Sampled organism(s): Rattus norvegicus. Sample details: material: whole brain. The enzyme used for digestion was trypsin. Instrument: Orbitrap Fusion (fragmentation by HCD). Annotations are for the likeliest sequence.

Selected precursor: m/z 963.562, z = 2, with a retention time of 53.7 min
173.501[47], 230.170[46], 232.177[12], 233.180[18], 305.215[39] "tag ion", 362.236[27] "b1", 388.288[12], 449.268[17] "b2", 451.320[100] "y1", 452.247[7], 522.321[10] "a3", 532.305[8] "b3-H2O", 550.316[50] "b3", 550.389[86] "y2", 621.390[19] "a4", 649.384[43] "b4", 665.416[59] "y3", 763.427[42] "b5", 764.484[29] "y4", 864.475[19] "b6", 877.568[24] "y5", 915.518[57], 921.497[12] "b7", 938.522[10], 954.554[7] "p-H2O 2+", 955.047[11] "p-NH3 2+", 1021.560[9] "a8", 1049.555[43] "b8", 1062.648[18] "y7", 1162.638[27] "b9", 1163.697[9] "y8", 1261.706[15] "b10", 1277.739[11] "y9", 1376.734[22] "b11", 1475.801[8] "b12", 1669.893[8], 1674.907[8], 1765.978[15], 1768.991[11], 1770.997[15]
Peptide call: (tmtpro)-GSTVNTGQLVDVK(tmtpro) (99%)
Elemental formula: C71[13C]14H146N18[15N]4O27
Monoisotopic mass: 1925.1079 Da
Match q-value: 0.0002
Measured neutral mass: 1925.109 Da
Stretches of unproven order: none